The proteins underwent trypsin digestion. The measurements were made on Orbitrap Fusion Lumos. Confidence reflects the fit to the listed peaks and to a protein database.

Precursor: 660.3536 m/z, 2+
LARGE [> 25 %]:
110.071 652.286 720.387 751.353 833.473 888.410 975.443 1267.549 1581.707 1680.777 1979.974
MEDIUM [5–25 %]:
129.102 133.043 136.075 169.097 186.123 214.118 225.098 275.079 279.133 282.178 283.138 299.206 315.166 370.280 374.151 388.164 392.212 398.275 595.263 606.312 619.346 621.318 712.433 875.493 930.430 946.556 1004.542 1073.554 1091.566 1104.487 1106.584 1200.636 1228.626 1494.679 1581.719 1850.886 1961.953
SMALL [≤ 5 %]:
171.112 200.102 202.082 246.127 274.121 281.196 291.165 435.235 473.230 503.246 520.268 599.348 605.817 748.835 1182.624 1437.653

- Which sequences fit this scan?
  #1 VNC(cam)LLVTQTSGK	almost certain

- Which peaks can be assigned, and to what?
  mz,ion
129.102,y1-H2O
133.043,imm. C(cam)
186.123,a2
214.118,b2
291.165,y3
374.151,b3
392.212,y4
503.246,y5-NH3
520.268,y5
621.318,y6
720.387,y7
833.473,y8
946.556,y9
1106.584,y10

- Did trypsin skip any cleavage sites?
  No missed cleavages.